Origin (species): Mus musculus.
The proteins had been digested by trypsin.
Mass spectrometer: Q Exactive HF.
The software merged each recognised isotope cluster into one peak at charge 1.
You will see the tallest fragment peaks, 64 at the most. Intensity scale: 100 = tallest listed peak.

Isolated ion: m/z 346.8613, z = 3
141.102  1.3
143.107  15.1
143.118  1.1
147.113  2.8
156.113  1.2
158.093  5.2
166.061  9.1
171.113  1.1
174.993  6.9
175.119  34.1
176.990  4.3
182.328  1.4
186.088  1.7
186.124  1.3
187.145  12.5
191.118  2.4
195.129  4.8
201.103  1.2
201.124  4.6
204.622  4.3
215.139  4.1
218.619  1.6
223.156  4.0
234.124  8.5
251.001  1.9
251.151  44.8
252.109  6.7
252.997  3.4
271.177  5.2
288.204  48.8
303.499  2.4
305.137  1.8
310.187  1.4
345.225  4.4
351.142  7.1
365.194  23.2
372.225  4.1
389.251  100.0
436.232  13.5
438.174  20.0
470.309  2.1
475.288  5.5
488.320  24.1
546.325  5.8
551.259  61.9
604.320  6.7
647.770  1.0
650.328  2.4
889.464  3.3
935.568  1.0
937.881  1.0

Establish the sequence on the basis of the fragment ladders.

In neutral form, the 3+ precursor at m/z 346.8613 has a mass of 1037.562 Da.

y ions in order from the C-terminus, measured from water plus a proton (19.018):
y1 175.119: +156.101 = R
y2 288.204: +113.085 = L/I
y3 389.251: +101.047 = T
y4 488.320: +99.069 = V
Delta mass, final y ion to intact peptide (MH+): 550.25 = a gap, left open

b ladder, read from the N-terminal end, beginning with a proton (1.007):
b2 251.151: +250.144 = a gap that could be H + L/I
b3 365.194: +114.043 = N
b4 436.232: +71.038 = A
b5 551.259: +115.027 = D
b6 650.328: +99.069 = V
From the end of the b ladder to the whole peptide (MH+, less water): 370.23 = a gap, left open

Combined: <gap 250.144>NADVTLR. These steps give only the mass of each gap. Read L as L or I.

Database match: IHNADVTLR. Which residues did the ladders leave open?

250.144: IH, 250.143 by calculation
Total: 1037.562 Da calculated, 1037.562 Da from the precursor.

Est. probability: 99%
Peak annotations: 175.119 is y1; 288.204 is y2; 389.251 is y3; 195.129 is y3 2+; 488.320 is y4; 251.151 is b2; 365.194 is b3; 436.232 is b4; 218.619 is b4 2+; 551.259 is b5; 650.328 is b6; 158.093 is y1-NH3; 271.177 is y2-NH3; 372.225 is y3-NH3; 186.124 is y3-H2O 2+; 470.309 is y4-H2O; 223.156 is a2; 186.088 is internal NA; 187.145 is internal TL-CO; 201.124 is internal VT; 215.139 is internal TL; 252.109 is internal HN; 438.174 is internal HNAD